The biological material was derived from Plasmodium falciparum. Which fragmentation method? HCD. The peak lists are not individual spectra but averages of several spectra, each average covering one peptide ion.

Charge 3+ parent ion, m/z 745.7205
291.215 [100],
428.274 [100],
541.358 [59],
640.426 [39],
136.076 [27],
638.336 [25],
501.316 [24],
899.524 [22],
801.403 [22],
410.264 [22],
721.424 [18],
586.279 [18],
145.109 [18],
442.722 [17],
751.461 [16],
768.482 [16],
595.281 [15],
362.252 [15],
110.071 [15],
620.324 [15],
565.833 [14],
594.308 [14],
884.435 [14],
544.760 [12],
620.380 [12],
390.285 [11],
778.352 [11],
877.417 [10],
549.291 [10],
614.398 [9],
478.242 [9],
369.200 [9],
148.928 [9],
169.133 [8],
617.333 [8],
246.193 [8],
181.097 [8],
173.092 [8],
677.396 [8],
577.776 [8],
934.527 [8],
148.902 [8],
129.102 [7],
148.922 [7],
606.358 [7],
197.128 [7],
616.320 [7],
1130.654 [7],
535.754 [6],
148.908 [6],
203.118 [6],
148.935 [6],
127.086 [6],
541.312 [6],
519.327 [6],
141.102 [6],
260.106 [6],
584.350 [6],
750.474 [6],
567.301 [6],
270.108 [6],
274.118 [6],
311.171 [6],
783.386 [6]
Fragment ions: 110.071 [immonium H], 136.076 [immonium Y], 145.109 [whole tag], 173.092 [TA internal], 260.106 [MQ internal], 291.215 [y1], 369.200 [b2], 410.264 [y2-H2O], 428.274 [y2], 442.722 [b7-H2O^2], 478.242 [b8-H2O^2], 535.754 [b9-H2O^2], 541.358 [y3], 544.760 [b9^2], 549.291 [b4-H2O], 567.301 [b4], 586.279 [b10-H2O^2], 595.281 [b10^2], 620.324 [b5-H2O], 638.336 [b5], 640.426 [y4], 751.461 [y5-NH3], 768.482 [y5], 783.386 [b6-H2O], 801.403 [b6], 884.435 [b7-H2O], 899.524 [y6]
Candidate peptides:
  [iTRAQ4plex]-HSPTAYTADTFMQVIHK[iTRAQ4plex] | 0.99
PTMs: an iTRAQ 4-plex tag on the N-terminus and an iTRAQ 4-plex tag on K17 | Formula: C95[13C]6H155N25[15N]2O28S | Monoisotopic mass: 2234.1398 Da